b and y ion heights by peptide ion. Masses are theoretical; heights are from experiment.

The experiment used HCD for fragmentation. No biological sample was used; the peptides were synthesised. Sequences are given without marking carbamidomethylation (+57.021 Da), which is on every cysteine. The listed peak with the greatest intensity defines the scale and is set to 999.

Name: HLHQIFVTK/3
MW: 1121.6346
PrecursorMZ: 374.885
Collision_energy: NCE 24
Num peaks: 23
147.113 330 y1
194.608 210 b3^2+
247.652 70 y4^2+
248.160 569 y2
251.150 200 b2
258.638 959 b4^2+
304.194 30 y5^2+
315.180 500 b5^2+
347.229 300 y3
368.224 70 y6^2+
388.209 390 b3
388.714 609 b6^2+
436.753 70 y7^2+
438.248 240 b7^2+
488.772 130 b8^2+
493.295 140 y8^2+
494.297 999 y4
516.268 470 b4
607.381 320 y5
629.352 210 b5
735.440 90 y6
776.420 150 b6
875.489 40 b7

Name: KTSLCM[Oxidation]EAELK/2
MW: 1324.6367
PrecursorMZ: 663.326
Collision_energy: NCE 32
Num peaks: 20
147.113 863 y1
230.150 318 b2
260.197 999 y2
317.182 91 b3
389.239 91 y3
430.266 91 b4
433.691 91 b7^2+
448.696 91 y7^2+
460.277 272 y4
589.319 114 y5
590.297 91 b5
736.355 136 y6
866.375 114 b7
896.385 341 y7
937.412 227 b8
1009.469 136 y8
1066.454 727 b9
1096.501 704 y9
1179.538 318 b10
1197.549 568 y10

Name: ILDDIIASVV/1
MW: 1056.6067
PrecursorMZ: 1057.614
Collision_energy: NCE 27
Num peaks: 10
227.175 50 b2
304.187 20 y3
342.202 180 b3
457.229 779 b4
488.308 80 y5
570.313 999 b5
683.397 420 b6
754.435 370 b7
841.467 170 b8
940.535 130 b9

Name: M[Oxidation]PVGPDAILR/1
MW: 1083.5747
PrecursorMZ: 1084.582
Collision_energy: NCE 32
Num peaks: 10
175.119 210 y1
288.203 50 y2
344.164 30 b3
401.287 50 y3
472.324 999 y4
684.404 50 y6
741.425 120 y7
840.494 230 y8
910.470 40 b9
937.547 290 y9

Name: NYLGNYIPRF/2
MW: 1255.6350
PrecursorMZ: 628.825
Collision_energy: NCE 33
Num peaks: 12
166.086 100 y1
278.114 290 b2
322.187 30 y2
391.198 180 b3
419.240 380 y3
448.219 40 b4
532.324 150 y4
695.388 140 y5
725.325 20 b6
809.430 140 y6
866.452 999 y7
979.536 589 y8

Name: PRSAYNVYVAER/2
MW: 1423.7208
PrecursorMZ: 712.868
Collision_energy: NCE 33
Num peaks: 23
175.119 999 y1
254.161 509 b2
304.162 50 y2
341.193 60 b3
345.172 40 b6^2+
375.199 130 y3
394.706 130 b7^2+
474.267 130 y4
476.238 190 b8^2+
575.294 30 b5
637.330 290 y5
664.341 210 y11^2+
689.337 210 b6
736.399 150 y6
788.405 420 b7
850.442 250 y7
951.468 390 b8
1013.505 280 y8
1050.537 140 b9
1084.542 230 y9
1121.574 190 b10
1171.574 819 y10
1250.616 519 b11

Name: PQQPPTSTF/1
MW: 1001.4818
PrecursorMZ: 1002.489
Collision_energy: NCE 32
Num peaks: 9
226.119 80 b2
354.177 90 b3
451.230 40 b4
548.283 30 b5
552.266 90 y5
649.330 999 b6
736.362 30 b7
777.378 10 y7
837.410 20 b8

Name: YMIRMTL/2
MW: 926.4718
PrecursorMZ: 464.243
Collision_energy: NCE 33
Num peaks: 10
132.102 60 y1
233.150 40 y2
282.652 20 b4^2+
295.111 70 b2
520.291 230 y4
564.296 90 b4
633.375 999 y5
695.337 30 b5
764.416 609 y6
796.384 40 b6

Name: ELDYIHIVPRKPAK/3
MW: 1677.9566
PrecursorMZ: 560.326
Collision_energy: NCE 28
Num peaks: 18
147.113 60 y1
243.134 90 b2
315.203 30 y3
348.729 40 y6^2+
358.161 40 b3
398.264 100 y7^2+
454.806 120 y8^2+
521.224 20 b4
523.335 819 y9^2+
579.877 390 y10^2+
661.409 260 y11^2+
696.452 170 y6
718.922 999 y12^2+
766.933 210 b13^2+
775.464 80 y13^2+
795.520 120 y7
908.604 80 y8
1045.663 20 y9

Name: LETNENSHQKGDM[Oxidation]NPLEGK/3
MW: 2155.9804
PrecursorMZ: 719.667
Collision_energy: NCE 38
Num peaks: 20
147.113 240 y1
204.134 879 y2
243.134 999 b2
333.177 529 y3
344.182 40 b3
446.261 110 y4
543.314 929 y5
552.771 90 y10^2+
587.267 40 b5
657.357 170 y6
685.330 50 y12^2+
728.846 40 y13^2+
785.868 40 y14^2+
804.392 130 y7
850.389 30 y15^2+
907.410 40 y16^2+
957.934 120 y17^2+
976.440 220 y9
977.434 50 b17^2+
1104.535 90 y10